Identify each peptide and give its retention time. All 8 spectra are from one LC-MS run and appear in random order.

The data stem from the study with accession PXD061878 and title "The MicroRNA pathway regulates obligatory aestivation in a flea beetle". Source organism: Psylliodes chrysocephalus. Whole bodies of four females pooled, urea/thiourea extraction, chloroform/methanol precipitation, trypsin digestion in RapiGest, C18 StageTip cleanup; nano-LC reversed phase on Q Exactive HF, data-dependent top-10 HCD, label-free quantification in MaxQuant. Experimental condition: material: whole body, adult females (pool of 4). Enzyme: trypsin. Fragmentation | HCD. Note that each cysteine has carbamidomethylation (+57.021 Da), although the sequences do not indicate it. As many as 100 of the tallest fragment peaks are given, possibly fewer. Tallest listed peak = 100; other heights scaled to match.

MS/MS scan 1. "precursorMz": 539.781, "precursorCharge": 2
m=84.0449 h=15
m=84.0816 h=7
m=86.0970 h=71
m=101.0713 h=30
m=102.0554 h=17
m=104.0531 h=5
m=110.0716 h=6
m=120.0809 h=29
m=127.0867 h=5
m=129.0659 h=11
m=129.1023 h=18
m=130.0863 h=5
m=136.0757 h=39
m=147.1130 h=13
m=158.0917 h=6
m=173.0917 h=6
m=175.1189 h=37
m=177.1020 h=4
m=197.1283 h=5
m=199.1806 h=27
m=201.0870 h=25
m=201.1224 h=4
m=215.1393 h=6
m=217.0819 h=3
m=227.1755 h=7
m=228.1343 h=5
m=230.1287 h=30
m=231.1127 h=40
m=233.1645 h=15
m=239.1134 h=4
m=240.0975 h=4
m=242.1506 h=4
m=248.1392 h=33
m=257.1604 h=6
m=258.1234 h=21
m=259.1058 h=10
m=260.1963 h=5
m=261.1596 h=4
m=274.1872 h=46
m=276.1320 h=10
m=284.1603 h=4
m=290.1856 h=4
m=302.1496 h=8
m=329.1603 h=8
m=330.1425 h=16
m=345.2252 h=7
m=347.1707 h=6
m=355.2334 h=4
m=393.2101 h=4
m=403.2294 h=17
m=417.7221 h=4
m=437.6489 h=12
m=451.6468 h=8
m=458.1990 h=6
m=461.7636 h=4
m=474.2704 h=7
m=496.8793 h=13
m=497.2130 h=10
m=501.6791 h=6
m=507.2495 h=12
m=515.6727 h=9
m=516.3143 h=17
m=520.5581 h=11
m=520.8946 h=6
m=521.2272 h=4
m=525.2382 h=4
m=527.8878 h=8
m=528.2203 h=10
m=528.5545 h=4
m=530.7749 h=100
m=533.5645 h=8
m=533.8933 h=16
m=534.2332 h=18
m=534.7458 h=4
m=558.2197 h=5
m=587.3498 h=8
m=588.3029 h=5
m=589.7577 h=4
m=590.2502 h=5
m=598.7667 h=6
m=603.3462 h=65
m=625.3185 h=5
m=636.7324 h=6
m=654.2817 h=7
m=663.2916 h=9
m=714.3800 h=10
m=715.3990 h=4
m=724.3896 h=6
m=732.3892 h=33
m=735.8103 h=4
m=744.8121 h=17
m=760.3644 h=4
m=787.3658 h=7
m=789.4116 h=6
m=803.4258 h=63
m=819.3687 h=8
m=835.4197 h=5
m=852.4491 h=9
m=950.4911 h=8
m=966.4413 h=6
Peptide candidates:
1. QFAESLEVR | firm
Assignments: 84.0449 Imm-E-H2O | 86.0970 Imm-L/I | 101.0713 a1+ | 102.0554 Imm-E | 120.0809 Imm-F | 158.0917 y1-NH3+ | 173.0917 internal AE-CO | 175.1189 y1+ | 201.0870 internal AE | 201.1224 internal SL | 217.0819 internal ES | 248.1392 a2+ | 257.1604 y2-NH3+ | 258.1234 b2-H2O+ | 259.1058 b2-NH3+ | 274.1872 y2+ | 276.1320 b2+ | 329.1603 b3-H2O+ | 330.1425 b3-NH3+ | 347.1707 b3+ | 393.2101 y7-H2O++ | 403.2294 y3+ | 458.1990 b4-H2O+ | 516.3143 y4+ | 530.7749 prec-H2O++ | 603.3462 y5+ | 714.3800 y6-H2O+ | 732.3892 y6+ | 787.3658 b7-H2O+ | 803.4258 y7+ | 950.4911 y8+
tR = 30.0 min

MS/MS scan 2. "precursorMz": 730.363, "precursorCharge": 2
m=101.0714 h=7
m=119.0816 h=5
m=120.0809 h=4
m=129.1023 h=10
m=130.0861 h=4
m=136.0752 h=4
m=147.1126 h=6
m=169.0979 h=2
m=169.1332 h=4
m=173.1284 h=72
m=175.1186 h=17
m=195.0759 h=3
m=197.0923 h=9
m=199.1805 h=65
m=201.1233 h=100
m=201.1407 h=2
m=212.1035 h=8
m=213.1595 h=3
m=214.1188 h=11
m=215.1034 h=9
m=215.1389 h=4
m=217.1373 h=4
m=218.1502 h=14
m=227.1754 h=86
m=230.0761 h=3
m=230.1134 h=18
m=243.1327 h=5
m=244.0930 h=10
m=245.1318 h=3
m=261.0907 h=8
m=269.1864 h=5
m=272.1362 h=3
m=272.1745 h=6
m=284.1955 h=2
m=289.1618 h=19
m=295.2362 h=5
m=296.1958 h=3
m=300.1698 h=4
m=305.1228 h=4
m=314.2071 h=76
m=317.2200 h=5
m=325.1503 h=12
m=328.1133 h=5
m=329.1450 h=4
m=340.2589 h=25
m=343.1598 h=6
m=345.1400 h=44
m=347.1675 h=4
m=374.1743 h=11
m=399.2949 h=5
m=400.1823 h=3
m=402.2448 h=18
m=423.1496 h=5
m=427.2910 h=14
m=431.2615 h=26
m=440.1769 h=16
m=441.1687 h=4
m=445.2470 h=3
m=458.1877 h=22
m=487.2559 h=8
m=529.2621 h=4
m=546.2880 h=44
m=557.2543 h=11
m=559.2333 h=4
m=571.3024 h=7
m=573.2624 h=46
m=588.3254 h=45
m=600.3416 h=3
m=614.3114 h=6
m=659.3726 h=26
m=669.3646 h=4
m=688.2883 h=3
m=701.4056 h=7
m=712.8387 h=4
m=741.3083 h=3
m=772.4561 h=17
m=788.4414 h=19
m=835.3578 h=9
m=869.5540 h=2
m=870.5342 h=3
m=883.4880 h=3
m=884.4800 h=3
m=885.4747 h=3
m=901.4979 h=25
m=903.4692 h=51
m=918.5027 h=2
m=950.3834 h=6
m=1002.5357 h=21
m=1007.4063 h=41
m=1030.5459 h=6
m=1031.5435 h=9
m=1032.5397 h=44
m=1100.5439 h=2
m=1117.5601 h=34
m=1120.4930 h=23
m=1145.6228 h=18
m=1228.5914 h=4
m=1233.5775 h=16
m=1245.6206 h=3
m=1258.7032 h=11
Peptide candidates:
1. (+42.01)-ATQDVDSIWLNR | firm
Assignments: 101.0714 Imm-Q | 175.1186 y1+ | 197.0923 b2-H2O+ | 215.1034 b2+ | 272.1362 y2-NH3+ | 289.1618 y2+ | 325.1503 b3-H2O+ | 343.1598 b3+ | 345.1400 internal TQD | 402.2448 y3+ | 440.1769 b4-H2O+ | 458.1877 b4+ | 529.2621 a5+ | 557.2543 b5+ | 571.3024 y4-NH3+ | 588.3254 y4+ | 614.3114 y10-H2O++ | 701.4056 y5+ | 741.3083 b7-H2O+ | 788.4414 y6+ | 903.4692 y7+ | 1002.5357 y8+ | 1100.5439 y9-NH3+ | 1117.5601 y9+ | 1228.5914 y10-NH3+ | 1245.6206 y10+
Probable second peptide in the scan: ILLLGDFDPEGDR/2 at m/z 730.37, with 227.1754 b2+ | 340.2589 b3+ | 347.1675 y3+ | 573.2624 y5+ | 688.2883 y6+ | 772.4561 b7+ | 835.3578 y7+ | 950.3834 y8+ | 1007.4063 y9+ | 1120.4930 y10+ | 1233.5775 y11+
tR = 71.2 min

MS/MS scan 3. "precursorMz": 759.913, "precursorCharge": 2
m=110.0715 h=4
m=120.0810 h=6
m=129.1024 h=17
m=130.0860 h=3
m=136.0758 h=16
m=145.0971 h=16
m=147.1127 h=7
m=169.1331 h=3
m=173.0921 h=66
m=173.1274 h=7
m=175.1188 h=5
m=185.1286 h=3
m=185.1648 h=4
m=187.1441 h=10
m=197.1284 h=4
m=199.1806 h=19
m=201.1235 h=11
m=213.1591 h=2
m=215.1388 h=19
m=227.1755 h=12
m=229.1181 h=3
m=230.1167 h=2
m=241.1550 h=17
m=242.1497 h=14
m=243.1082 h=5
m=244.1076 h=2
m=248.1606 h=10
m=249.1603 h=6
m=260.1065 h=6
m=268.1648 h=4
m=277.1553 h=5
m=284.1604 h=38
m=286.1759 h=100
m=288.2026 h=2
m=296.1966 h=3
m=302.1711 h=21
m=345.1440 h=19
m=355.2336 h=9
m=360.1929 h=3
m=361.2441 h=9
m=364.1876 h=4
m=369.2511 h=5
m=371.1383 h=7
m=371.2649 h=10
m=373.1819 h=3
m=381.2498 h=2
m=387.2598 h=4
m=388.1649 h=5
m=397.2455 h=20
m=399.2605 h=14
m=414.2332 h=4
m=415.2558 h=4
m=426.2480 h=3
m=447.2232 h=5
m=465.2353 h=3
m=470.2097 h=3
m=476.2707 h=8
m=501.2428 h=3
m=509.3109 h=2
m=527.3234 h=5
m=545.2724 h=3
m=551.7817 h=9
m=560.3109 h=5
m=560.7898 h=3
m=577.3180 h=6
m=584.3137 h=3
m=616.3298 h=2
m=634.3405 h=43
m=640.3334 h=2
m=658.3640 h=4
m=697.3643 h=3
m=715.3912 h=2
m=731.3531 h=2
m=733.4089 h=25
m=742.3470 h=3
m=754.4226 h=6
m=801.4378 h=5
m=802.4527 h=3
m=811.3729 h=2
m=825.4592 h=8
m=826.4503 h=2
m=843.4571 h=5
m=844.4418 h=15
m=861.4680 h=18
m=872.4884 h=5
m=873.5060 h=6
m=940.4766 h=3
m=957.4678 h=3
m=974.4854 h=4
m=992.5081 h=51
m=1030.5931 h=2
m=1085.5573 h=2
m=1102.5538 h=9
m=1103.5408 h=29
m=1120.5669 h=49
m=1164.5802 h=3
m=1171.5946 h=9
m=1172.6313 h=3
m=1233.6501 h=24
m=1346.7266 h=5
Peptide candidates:
1. TALIQMQVGTDLTK | firm
Assignments: 129.1024 y1-H2O+ | 130.0860 y1-NH3+ | 145.0971 a2+ | 147.1127 y1+ | 173.0921 b2+ | 185.1286 internal AL | 187.1441 internal LT-CO | 197.1284 internal LT-H2O | 199.1806 internal LI-CO | 201.1235 internal DL-CO | 215.1388 internal LT | 227.1755 internal LI | 229.1181 internal DL | 242.1497 internal IQ | 248.1606 y2+ | 260.1065 internal QM | 268.1648 b3-H2O+ | 286.1759 b3+ | 355.2336 internal LIQ | 361.2441 y3+ | 371.2649 a4+ | 381.2498 b4-H2O+ | 388.1649 internal QMQ | 399.2605 b4+ | 476.2707 y4+ | 509.3109 b5-H2O+ | 527.3234 b5+ | 551.7817 y10-H2O++ | 560.7898 y10++ | 577.3180 y5+ | 616.3298 y6-H2O+ | 634.3405 y6+ | 658.3640 b6+ | 715.3912 y7-H2O+ | 733.4089 y7+ | 843.4571 y8-H2O+ | 844.4418 y8-NH3+ | 861.4680 y8+ | 992.5081 y9+ | 1102.5538 y10-H2O+ | 1103.5408 y10-NH3+ | 1120.5669 y10+ | 1233.6501 y11+ | 1346.7266 y12+
tR = 51.0 min

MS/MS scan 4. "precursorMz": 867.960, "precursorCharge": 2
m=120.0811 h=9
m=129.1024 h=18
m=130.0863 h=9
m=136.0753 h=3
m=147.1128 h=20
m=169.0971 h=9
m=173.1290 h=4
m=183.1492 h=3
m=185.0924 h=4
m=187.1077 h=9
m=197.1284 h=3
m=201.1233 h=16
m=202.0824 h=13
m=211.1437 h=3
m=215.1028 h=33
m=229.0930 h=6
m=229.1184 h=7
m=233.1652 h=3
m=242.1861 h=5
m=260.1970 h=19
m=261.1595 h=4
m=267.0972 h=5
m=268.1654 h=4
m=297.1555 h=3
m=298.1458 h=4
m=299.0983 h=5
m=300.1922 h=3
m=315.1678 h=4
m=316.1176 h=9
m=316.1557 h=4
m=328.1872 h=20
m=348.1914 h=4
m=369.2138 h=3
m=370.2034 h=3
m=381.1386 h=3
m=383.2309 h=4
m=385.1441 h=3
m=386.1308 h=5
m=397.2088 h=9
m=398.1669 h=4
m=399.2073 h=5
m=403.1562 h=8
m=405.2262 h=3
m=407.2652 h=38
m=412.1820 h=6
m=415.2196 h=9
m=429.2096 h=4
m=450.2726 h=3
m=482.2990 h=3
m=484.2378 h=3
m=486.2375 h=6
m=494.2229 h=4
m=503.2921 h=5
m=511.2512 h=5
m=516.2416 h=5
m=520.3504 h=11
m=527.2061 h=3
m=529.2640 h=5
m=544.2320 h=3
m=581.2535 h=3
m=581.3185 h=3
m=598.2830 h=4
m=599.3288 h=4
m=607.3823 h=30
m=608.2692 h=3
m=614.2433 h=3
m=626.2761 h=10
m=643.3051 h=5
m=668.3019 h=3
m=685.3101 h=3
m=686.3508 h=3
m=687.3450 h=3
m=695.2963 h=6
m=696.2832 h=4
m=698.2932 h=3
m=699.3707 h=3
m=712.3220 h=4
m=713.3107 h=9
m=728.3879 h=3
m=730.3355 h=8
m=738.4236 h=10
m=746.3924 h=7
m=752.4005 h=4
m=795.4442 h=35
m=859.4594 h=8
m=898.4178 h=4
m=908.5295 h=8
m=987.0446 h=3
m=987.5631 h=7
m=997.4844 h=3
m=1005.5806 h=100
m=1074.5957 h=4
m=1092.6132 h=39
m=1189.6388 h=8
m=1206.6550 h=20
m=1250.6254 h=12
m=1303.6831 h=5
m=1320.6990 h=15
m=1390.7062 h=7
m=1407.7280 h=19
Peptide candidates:
1. VDLSNNSPLGMSIFLK | firm
Assignments: 120.0811 Imm-F | 129.1024 y1-H2O+ | 130.0863 y1-NH3+ | 147.1128 y1+ | 173.1290 internal LS-CO | 183.1492 internal PL-CO | 185.0924 internal SP | 187.1077 a2+ | 201.1233 internal LS | 202.0824 internal SN | 211.1437 internal PL | 215.1028 b2+ | 229.0930 internal NN | 229.1184 internal DL | 233.1652 internal IF-CO | 242.1861 y2-H2O+ | 260.1970 y2+ | 261.1595 internal IF | 268.1654 internal PLG | 297.1555 internal LSN-H2O | 300.1922 a3+ | 315.1678 internal LSN | 328.1872 b3+ | 348.1914 internal SIF | 397.2088 b4-H2O+ | 399.2073 internal PLGM | 403.1562 internal SNNS | 407.2652 y3+ | 415.2196 b4+ | 429.2096 internal LSNN | 486.2375 internal PLGMS | 503.2921 y9++ | 511.2512 b5-H2O+ | 520.3504 y4+ | 529.2640 b5+ | 607.3823 y5+ | 626.2761 b6-NH3+ | 643.3051 b6+ | 712.3220 b7-H2O+ | 713.3107 b7-NH3+ | 730.3355 b7+ | 738.4236 y6+ | 752.4005 y14-NH3++ | 795.4442 y7+ | 908.5295 y8+ | 987.5631 y9-H2O+ | 1005.5806 y9+ | 1074.5957 y10-H2O+ | 1092.6132 y10+ | 1189.6388 y11-NH3+ | 1206.6550 y11+ | 1303.6831 y12-NH3+ | 1320.6990 y12+ | 1390.7062 y13-NH3+ | 1407.7280 y13+
tR = 75.3 min

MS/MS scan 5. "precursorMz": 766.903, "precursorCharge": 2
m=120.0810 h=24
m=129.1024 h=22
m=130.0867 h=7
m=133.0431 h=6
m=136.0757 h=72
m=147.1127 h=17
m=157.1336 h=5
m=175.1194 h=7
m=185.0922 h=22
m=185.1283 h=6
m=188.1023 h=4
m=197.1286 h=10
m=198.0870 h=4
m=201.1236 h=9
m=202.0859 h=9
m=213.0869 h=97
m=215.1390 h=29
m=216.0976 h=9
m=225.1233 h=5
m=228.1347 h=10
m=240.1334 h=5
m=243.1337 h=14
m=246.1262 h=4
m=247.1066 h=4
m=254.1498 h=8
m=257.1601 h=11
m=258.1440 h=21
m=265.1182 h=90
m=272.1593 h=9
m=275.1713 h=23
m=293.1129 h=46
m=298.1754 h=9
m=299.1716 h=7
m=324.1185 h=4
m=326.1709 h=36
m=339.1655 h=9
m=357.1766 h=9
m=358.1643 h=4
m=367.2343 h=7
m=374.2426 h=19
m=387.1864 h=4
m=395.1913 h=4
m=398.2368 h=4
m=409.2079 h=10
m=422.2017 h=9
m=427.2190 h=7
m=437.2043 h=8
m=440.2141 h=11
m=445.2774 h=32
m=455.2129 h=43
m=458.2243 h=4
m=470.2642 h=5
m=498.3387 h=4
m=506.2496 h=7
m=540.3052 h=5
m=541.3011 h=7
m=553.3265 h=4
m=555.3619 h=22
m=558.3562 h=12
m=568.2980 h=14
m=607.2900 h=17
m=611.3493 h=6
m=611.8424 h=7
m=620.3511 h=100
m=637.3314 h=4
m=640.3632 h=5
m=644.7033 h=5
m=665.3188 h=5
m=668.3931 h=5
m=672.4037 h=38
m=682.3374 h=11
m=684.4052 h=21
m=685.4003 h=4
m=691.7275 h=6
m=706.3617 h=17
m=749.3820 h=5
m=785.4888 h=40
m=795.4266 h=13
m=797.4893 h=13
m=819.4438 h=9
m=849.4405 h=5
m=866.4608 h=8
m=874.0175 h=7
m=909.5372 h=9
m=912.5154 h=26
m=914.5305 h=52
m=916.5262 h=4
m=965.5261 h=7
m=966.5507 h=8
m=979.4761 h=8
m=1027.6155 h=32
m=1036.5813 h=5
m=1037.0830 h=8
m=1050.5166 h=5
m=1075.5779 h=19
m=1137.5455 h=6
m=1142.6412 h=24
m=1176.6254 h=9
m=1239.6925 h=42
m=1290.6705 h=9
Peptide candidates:
1. EINTYDIEGPIIR | firm
Assignments: 136.0757 Imm-Y | 175.1194 y1+ | 215.1390 a2+ | 225.1233 b2-H2O+ | 243.1337 b2+ | 339.1655 b3-H2O+ | 357.1766 b3+ | 440.2141 b4-H2O+ | 458.2243 b4+ | 498.3387 y4+ | 555.3619 y5+ | 637.3314 y11-NH3++ | 684.4052 y6+ | 797.4893 y7+ | 912.5154 y8+ | 1075.5779 y9+ | 1176.6254 y10+ | 1290.6705 y11+
Probable second peptide in the scan: YEPDIEINIAVQK/2 at m/z 766.40, with 147.1127 y1+ | 275.1713 y2+ | 293.1129 b2+ | 374.2426 y3+ | 445.2774 y4+ | 672.4037 y6+ | 785.4888 y7+ | 914.5305 y8+ | 1027.6155 y9+ | 1142.6412 y10+ | 1239.6925 y11+
tR = 53.3 min

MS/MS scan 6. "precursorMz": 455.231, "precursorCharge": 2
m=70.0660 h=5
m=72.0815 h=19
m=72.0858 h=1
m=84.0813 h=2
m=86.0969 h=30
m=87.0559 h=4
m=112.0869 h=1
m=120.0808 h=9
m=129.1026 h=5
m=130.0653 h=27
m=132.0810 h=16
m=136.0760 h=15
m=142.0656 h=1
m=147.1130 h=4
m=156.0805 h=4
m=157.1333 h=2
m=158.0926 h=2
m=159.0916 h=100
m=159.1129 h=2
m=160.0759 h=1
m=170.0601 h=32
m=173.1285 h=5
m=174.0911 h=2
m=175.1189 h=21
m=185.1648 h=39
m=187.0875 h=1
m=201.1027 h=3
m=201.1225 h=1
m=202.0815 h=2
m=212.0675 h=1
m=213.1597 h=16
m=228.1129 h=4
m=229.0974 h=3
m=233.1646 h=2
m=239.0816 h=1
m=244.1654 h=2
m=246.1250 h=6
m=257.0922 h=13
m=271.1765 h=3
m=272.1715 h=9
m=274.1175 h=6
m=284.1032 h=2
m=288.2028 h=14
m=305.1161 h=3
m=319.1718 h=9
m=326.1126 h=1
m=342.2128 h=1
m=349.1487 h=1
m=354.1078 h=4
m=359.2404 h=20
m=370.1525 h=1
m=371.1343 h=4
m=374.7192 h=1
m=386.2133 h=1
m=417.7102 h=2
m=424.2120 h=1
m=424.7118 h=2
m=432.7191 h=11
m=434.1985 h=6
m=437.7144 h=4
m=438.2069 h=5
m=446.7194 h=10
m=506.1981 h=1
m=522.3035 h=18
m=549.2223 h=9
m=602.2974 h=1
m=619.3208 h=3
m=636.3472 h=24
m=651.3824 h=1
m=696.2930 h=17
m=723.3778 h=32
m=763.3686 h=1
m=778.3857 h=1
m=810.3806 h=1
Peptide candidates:
1. WSNYALR | firm
Assignments: 86.0969 Imm-L/I | 87.0559 Imm-N | 112.0869 Imm-R-NH3 | 136.0760 Imm-Y | 158.0926 y1-NH3+ | 159.0916 Imm-W | 175.1189 y1+ | 202.0815 internal SN | 246.1250 a2+ | 271.1765 y2-NH3+ | 274.1175 b2+ | 288.2028 y2+ | 342.2128 y3-NH3+ | 349.1487 internal NYA | 359.2404 y3+ | 370.1525 b3-H2O+ | 371.1343 b3-NH3+ | 446.7194 prec-NH3++ | 522.3035 y4+ | 619.3208 y5-NH3+ | 636.3472 y5+ | 723.3778 y6+
tR = 25.9 min

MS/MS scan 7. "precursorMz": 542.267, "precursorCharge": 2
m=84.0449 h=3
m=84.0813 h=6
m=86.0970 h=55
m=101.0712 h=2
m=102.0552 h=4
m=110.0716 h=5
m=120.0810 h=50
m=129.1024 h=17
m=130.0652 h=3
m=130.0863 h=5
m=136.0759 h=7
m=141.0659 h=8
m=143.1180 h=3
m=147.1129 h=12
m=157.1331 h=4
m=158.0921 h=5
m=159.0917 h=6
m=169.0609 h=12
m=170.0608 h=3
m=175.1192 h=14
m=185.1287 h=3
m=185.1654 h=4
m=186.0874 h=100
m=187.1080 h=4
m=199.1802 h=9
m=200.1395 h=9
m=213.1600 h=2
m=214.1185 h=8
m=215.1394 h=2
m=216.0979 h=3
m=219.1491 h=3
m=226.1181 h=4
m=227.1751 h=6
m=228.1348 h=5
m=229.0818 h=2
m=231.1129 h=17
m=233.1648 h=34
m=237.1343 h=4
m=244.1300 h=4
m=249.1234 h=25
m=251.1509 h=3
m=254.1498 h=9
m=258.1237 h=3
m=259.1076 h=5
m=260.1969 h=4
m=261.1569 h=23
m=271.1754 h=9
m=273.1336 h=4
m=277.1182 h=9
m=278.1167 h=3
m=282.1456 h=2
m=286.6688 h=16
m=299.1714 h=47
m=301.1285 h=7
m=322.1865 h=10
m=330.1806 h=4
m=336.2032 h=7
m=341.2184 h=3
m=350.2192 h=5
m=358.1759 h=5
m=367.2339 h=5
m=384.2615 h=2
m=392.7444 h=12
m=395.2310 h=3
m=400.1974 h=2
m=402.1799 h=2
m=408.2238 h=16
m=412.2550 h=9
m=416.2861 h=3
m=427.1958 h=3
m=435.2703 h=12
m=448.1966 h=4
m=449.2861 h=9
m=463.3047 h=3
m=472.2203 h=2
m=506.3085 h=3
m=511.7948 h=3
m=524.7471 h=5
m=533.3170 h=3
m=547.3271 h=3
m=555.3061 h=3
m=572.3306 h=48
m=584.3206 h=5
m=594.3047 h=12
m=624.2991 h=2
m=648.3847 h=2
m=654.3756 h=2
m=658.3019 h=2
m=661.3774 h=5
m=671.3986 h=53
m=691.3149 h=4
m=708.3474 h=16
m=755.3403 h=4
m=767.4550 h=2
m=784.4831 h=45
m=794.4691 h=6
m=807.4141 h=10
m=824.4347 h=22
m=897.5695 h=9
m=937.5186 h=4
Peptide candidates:
1. EFVNWFNK | firm
Assignments: 84.0449 Imm-E-H2O | 84.0813 Imm-K-NH3 | 102.0552 a1+ | 120.0810 Imm-F | 129.1024 y1-H2O+ | 130.0863 y1-NH3+ | 147.1129 y1+ | 159.0917 Imm-W | 244.1300 y2-NH3+ | 249.1234 a2+ | 259.1076 b2-H2O+ | 261.1569 y2+ | 277.1182 b2+ | 358.1759 b3-H2O+ | 400.1974 internal VNW | 408.2238 y3+ | 448.1966 internal NWF | 472.2203 b4-H2O+ | 594.3047 y4+ | 658.3019 b5-H2O+ | 691.3149 y5-NH3+ | 708.3474 y5+ | 807.4141 y6+
tR = 50.5 min

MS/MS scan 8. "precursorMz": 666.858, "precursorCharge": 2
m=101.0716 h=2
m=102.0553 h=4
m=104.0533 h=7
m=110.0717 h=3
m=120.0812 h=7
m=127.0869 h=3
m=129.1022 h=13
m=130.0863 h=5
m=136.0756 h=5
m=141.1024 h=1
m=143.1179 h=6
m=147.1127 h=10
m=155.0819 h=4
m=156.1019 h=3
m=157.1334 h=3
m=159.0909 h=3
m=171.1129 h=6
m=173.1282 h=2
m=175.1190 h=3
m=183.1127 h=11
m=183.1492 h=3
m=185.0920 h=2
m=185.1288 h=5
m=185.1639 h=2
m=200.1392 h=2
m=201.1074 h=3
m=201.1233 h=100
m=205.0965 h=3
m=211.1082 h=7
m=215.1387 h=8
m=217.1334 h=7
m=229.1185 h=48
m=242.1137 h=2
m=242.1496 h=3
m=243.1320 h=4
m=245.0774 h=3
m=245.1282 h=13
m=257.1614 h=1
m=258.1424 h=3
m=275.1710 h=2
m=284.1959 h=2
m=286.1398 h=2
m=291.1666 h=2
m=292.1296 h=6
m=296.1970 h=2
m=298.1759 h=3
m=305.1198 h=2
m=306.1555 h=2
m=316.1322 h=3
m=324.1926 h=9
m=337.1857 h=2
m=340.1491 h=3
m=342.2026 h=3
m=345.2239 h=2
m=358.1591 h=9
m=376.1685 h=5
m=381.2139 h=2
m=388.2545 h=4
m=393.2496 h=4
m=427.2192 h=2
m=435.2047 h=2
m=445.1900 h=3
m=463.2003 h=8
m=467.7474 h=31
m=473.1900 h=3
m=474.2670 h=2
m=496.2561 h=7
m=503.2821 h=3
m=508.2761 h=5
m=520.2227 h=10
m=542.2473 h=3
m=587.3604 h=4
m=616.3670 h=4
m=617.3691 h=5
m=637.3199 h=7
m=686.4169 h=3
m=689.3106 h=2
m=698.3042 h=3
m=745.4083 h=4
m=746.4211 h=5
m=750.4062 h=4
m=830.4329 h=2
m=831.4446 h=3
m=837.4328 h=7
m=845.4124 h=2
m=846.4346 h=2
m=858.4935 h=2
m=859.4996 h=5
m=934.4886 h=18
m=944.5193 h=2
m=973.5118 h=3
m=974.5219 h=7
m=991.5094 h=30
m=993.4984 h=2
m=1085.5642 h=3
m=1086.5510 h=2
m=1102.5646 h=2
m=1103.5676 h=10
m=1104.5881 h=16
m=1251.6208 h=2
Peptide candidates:
1. EVLGPSLEDFVK | firm
Assignments: 102.0553 a1+ | 120.0812 Imm-F | 127.0869 internal GP-CO | 129.1022 y1-H2O+ | 130.0863 y1-NH3+ | 143.1179 internal LG-CO | 147.1127 y1+ | 155.0819 internal GP | 171.1129 internal LG | 185.0920 internal PS | 201.1233 a2+ | 211.1082 b2-H2O+ | 215.1387 internal LE-CO | 229.1185 b2+ | 242.1137 internal GPS | 243.1320 internal LE | 245.0774 internal ED | 298.1759 internal PSL | 324.1926 b3-H2O+ | 340.1491 internal LED-H2O | 342.2026 b3+ | 358.1591 internal LED | 381.2139 b4-H2O+ | 393.2496 y3+ | 427.2192 internal PSLE | 445.1900 internal SLED | 467.7474 y8++ | 496.2561 y9++ | 508.2761 y4+ | 542.2473 internal PSLED | 637.3199 y5+ | 689.3106 internal PSLEDF | 750.4062 y6+ | 837.4328 y7+ | 934.4886 y8+ | 991.5094 y9+ | 1104.5881 y10+
tR = 62.2 min